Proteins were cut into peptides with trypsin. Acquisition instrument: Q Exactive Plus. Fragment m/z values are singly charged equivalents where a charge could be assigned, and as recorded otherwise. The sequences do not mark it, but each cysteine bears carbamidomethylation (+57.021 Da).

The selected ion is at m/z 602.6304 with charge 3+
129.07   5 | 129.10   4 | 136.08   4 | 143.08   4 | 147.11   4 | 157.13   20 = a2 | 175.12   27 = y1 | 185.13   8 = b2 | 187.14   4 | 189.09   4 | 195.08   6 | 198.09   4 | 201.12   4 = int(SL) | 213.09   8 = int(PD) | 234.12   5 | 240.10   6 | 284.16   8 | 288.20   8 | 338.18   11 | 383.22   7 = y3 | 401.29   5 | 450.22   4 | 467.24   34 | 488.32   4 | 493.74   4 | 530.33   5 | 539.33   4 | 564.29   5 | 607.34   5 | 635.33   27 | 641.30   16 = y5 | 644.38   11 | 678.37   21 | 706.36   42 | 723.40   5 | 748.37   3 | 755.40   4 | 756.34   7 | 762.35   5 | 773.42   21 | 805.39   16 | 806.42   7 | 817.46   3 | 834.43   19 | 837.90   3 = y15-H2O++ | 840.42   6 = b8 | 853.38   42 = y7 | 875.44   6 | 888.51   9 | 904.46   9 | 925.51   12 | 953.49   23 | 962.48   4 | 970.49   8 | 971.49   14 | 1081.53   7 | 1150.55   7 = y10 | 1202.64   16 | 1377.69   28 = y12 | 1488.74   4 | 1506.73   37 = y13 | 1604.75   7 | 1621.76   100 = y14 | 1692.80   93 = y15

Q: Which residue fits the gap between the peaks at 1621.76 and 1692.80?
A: For a gap of 71.04, the match is alanine (A), with residue mass 71.04.

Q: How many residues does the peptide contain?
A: Residue count: 16.

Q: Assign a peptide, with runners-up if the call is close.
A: LADEARPSLPDEEHAR, 0.99

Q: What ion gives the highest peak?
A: Ion y14 is the peak at m/z 1621.76: the last 14 residues (DEARPSLPDEEHAR), charge 1+.

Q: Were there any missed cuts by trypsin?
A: None were missed.

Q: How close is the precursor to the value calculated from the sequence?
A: Theoretical m/z = 602.6307, thus error = -0.6 ppm.

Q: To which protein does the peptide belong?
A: SEC-C domain-containing protein (HWQ14_16325, A0A7H8UI14), residues 684 to 699.